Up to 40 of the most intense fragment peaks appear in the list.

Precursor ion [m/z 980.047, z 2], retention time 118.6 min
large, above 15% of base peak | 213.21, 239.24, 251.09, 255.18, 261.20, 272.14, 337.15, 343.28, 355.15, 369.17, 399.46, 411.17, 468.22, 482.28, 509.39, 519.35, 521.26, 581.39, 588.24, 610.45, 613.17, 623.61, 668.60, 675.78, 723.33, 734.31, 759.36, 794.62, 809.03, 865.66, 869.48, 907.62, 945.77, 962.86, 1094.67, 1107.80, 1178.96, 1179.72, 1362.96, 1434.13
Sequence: no reliable match
Measured neutral mass: 1958.079 Da

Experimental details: The peptides come from proteins digested with trypsin. The fragments were produced by HCD. Fragment m/z values are accurate only to about 0.5.